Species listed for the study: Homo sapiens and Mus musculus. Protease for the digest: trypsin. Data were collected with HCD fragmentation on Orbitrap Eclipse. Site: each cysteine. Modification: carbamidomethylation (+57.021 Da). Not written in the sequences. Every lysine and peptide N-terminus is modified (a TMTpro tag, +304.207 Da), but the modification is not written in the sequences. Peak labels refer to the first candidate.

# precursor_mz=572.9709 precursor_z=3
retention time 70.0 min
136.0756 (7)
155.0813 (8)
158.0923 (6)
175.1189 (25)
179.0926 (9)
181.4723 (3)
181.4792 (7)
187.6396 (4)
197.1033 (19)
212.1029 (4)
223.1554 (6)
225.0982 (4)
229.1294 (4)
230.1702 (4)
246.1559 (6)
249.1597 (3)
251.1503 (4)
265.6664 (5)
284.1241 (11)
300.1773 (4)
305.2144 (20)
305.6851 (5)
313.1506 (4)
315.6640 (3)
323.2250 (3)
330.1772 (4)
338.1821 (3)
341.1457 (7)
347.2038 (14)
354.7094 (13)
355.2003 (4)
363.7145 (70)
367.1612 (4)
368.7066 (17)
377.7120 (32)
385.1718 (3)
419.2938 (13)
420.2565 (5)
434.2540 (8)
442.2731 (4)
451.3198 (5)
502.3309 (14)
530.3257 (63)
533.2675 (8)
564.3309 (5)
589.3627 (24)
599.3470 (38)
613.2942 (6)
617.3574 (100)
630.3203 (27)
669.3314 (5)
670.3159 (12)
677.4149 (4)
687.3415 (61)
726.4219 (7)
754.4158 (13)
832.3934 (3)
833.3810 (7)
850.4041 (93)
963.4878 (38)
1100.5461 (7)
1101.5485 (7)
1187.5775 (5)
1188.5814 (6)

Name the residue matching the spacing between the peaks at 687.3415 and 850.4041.
Taking the difference yields 163.0626, in agreement with tyrosine (Y), residue mass 163.0633.

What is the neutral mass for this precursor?
Subtract 1.00728 from the m/z and multiply the result by 3: 1715.891 Da.

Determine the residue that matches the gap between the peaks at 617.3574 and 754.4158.
The spacing of 137.0584 matches histidine (H), whose residue mass is 137.0589.

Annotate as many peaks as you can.
175.1189	y1
246.1559	y2
347.2038	y3
533.2675	y5
630.3203	y6
315.6640	y6++
687.3415	y7
850.4041	y8
963.4878	y9
1100.5461	y10
1187.5775	y11
530.3257	b2
617.3574	b3
754.4158	b4
377.7120	b4++
434.2540	b5++
158.0923	y1-NH3
229.1294	y2-NH3
330.1772	y3-NH3
613.2942	y6-NH3
669.3314	y7-H2O
670.3159	y7-NH3
832.3934	y8-H2O
833.3810	y8-NH3
599.3470	b3-H2O
368.7066	b4-H2O++
502.3309	a2
589.3627	a3
726.4219	a4
155.0813	internal GP
197.1033	internal SH-CO
212.1029	internal GPG
223.1554	internal HL-CO
225.0982	internal SH
251.1503	internal HL
284.1241	internal PGE
338.1821	internal SHL
341.1457	internal GPGE
385.1718	internal PGET
136.0756	immonium Y
305.2144	whole tag
1101.5485	y10 13C
1188.5814	y11 13C

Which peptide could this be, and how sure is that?
#1 PQSHLYGPGETAR | 99%